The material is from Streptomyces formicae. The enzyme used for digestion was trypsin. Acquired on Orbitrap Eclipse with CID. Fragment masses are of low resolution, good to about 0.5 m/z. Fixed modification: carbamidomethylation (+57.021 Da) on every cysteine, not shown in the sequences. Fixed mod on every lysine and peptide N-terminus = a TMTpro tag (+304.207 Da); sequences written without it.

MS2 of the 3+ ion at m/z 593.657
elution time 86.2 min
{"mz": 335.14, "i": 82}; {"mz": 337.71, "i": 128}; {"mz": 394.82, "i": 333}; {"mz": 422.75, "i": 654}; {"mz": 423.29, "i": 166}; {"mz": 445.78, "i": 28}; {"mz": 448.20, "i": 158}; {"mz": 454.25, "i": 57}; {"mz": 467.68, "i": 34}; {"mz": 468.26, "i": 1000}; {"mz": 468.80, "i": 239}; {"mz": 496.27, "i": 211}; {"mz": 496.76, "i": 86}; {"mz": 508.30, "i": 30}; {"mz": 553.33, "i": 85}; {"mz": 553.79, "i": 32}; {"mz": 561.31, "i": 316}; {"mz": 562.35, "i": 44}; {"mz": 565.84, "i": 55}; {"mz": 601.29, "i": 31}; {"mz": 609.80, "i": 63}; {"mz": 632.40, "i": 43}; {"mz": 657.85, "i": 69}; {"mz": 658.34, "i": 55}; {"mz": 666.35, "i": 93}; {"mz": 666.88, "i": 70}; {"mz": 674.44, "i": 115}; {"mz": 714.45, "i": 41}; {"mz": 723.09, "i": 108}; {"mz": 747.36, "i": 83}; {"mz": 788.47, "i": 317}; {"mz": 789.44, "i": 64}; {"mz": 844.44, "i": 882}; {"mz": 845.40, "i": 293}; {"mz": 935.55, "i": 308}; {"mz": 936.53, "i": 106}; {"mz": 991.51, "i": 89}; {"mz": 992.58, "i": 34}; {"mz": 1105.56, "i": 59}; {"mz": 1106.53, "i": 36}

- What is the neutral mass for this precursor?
  M = (m/z − 1.00728) × 3 = 1777.949 Da.

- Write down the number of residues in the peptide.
  Residue count: 13.

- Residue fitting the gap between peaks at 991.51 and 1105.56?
  The step is 114.05; asparagine (N) has residue mass 114.04 and matches it.

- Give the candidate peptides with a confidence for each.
  AANINFPDALLCR, probability 99%

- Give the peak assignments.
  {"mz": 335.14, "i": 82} y2; {"mz": 337.71, "i": 128} b4++; {"mz": 394.82, "i": 333} b5++; {"mz": 422.75, "i": 654} y7++; {"mz": 423.29, "i": 166} ?; {"mz": 445.78, "i": 28} ?; {"mz": 448.20, "i": 158} y3; {"mz": 454.25, "i": 57} ?; {"mz": 467.68, "i": 34} ?; {"mz": 468.26, "i": 1000} b6++; {"mz": 468.80, "i": 239} ?; {"mz": 496.27, "i": 211} y8++; {"mz": 496.76, "i": 86} ?; {"mz": 508.30, "i": 30} ?; {"mz": 553.33, "i": 85} y9++; {"mz": 553.79, "i": 32} ?; {"mz": 561.31, "i": 316} y4 or b3; {"mz": 562.35, "i": 44} ?; {"mz": 565.84, "i": 55} ?; {"mz": 601.29, "i": 31} ?; {"mz": 609.80, "i": 63} ?; {"mz": 632.40, "i": 43} y5; {"mz": 657.85, "i": 69} ?; {"mz": 658.34, "i": 55} ?; {"mz": 666.35, "i": 93} b10++; {"mz": 666.88, "i": 70} ?; {"mz": 674.44, "i": 115} b4; {"mz": 714.45, "i": 41} ?; {"mz": 723.09, "i": 108} b11++; {"mz": 747.36, "i": 83} y6; {"mz": 788.47, "i": 317} b5; {"mz": 789.44, "i": 64} b5 isotope; {"mz": 844.44, "i": 882} y7; {"mz": 845.40, "i": 293} y7 isotope; {"mz": 935.55, "i": 308} b6; {"mz": 936.53, "i": 106} b6 isotope; {"mz": 991.51, "i": 89} y8; {"mz": 992.58, "i": 34} y8 isotope; {"mz": 1105.56, "i": 59} y9; {"mz": 1106.53, "i": 36} y9 isotope